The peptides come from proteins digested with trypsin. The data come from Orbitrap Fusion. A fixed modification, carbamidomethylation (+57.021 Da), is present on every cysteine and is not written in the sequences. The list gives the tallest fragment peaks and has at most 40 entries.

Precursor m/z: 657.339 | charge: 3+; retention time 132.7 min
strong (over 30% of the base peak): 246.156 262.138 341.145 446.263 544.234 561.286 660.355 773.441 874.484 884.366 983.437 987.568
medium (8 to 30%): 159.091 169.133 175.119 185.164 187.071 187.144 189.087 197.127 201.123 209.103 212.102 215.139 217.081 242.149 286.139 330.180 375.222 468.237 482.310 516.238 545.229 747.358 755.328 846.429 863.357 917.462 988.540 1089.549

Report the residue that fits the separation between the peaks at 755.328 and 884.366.
Gap 129.038: glutamate (E), residue mass 129.043.

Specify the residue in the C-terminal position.
K (lysine).

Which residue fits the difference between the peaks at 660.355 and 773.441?
The interval measures 113.086 and matches leucine or isoleucine (L/I), residue mass 113.084.

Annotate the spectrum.
y2 +DK 262.138
y3 +L 375.222
y4 +A 446.263
y5 +D 561.286
y6 +V 660.355
y7 +L 773.441
y8 +T 874.484
y9 +L 987.568
b2 +HA 209.103
b5 +FGM 544.234
b8 +PGG 755.328
b9 +E 884.366
b10 +V 983.437
a5 516.238
internal-GE 187.071
internal-LT-CO 187.144
internal-LT-H2O 197.127
internal-PGG 212.102
internal-LT 215.139
internal-GEV 286.139
internal-PGGE 341.145

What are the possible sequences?
1) HAFGMPGGEVLTLVDALDK - near certain
Likely co-fragmented peptide: DTFSLLGFTAAVEDAEKR [z=3] - y1 175.119, b2 217.081, y6 747.358, y7 846.429, y8 917.462, y10 1089.549